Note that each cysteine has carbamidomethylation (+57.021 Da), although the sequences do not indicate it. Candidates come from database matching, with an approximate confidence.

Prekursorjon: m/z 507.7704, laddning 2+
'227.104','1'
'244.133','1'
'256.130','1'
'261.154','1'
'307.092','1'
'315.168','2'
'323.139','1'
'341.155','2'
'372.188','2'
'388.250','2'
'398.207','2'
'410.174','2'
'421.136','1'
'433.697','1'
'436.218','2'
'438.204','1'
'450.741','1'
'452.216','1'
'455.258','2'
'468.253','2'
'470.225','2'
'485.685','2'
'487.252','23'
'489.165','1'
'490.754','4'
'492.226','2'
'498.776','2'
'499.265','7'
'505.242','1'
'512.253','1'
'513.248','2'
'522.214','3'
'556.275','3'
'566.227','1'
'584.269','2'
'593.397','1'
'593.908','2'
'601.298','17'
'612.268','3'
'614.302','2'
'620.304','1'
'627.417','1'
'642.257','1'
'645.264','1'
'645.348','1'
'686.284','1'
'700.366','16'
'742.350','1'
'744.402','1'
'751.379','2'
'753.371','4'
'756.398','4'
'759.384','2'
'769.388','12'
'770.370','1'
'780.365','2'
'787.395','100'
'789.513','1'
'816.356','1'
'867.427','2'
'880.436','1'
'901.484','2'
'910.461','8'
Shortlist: {"NLSVNPENK": "99%"}
Theoretical neutral mass: 1013.5142 Da | Intensity explained: 66% | Bond coverage: 6 of 8 | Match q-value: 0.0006 | Observed mass: 1013.526 Da | Order not fixed by the main ion series: P6-E7, N8-K9
Explained peaks: {"y2 +NK": 261.154, "y4 +PE": 487.252, "y4 2+": 244.133, "y5 +N": 601.298, "y6 +V": 700.366, "y7 +S": 787.395, "y8 2+ +L": 450.741, "b3 +NLS": 315.168, "y3-H2O": 372.188, "y4-NH3": 470.225, "y5-NH3": 584.269, "y7-H2O": 769.388, "y7-NH3": 770.370, "internal PE": 227.104, "internal SVNP": 398.207}

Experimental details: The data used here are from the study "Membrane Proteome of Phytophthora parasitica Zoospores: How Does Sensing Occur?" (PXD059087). organism=Phytophthora nicotianae. Recorded for this sample: material: zoospore flagella membrane fraction; time: zoospore stage; medium: V8 liquid medium, then 2% water agar for 7 days, zoospores released in water; extract: membrane-enriched (Mem-PER), SDS-PAGE gel band in-gel tryptic digest. Enzyme: trypsin. Instrument: timsTOF Pro.